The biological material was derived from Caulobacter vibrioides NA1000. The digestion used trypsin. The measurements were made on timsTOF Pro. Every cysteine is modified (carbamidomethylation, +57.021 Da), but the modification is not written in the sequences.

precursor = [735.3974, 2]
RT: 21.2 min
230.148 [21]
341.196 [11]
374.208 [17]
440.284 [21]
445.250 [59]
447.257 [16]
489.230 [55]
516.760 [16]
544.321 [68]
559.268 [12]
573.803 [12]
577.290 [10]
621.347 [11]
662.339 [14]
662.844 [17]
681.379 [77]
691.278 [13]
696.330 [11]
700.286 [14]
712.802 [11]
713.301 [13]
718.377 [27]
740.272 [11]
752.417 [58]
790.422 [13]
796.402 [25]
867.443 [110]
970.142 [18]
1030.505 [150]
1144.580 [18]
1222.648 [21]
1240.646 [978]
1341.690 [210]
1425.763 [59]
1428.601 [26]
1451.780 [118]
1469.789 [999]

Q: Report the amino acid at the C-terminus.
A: R = arginine.

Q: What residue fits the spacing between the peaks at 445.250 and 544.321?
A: The difference is 99.071, which corresponds to valine (V), residue mass 99.068.

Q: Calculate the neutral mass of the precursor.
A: M = (m/z − 1.00728) × 2 = 1468.780 Da.

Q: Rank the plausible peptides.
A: {"KTPLYDAHVAAGAR": "almost certain"}

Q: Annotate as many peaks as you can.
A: 230.148 [b2] | 341.196 [y7^2] | 374.208 [int PLY] | 440.284 [b4] | 445.250 [y5] | 544.321 [y6] | 662.339 [y13-H2O^2] | 662.844 [y13-NH3^2] | 681.379 [y7] | 718.377 [b6] | 752.417 [y8] | 867.443 [y9] | 1030.505 [y10] | 1240.646 [y12] | 1341.690 [y13] | 1469.789 [precursor]

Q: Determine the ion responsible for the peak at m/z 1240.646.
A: The peak at m/z 1240.646 belongs to y12, i.e. the last 12 residues (PLYDAHVAAGAR), charge 1+.

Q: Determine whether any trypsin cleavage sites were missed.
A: The missed-cleavage count is 1, with no cut after K1.

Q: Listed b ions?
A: b2, b4 and b6.

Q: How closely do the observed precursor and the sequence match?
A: The calculated m/z comes out at 735.3966, for an error of +1.1 ppm.